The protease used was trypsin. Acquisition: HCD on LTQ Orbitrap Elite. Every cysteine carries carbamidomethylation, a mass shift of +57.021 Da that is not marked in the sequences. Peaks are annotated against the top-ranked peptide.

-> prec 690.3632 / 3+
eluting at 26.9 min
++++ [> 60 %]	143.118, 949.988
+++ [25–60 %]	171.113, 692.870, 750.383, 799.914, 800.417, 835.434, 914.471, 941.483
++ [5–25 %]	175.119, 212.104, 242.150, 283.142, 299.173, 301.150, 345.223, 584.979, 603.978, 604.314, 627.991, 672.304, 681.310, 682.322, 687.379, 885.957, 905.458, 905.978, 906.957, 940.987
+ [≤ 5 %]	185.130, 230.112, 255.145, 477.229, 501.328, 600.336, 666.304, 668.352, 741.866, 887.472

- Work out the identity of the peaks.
  175.12 [y1]; 345.22 [y3]; 687.38 [y6]; 692.87 [y12(2+)]; 750.38 [y13(2+)]; 799.91 [y14(2+)]; 835.43 [y15(2+)]; 885.96 [y16(2+)]; 914.47 [y17(2+)]; 949.99 [y18(2+)]; 171.11 [b2]; 242.15 [b3]; 299.17 [b4]; 941.48 [y8-NH3]; 741.87 [y13-NH3(2+)]; 905.46 [y17-H2O(2+)]; 940.99 [y18-H2O(2+)]; 143.12 [a2]; 212.10 [internal AGT-H2O]; 230.11 [internal AGT]; 301.15 [internal AGTA]; 800.42 [y14(2+)+i]

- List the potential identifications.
  AVAGTAVDNAQLRDVNEAVR
Conf.: confident, 99%

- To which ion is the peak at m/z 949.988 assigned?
  Assignment for m/z 949.988: y18(2+), i.e. the last 18 residues (AGTAVDNAQLRDVNEAVR), charge 2+.

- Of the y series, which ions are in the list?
  y1, y3, y6, y12, y13, y14, y15, y16, y17 and y18.

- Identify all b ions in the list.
  b2, b3 and b4.

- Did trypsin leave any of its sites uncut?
  Yes; the enzyme missed 1, after R13.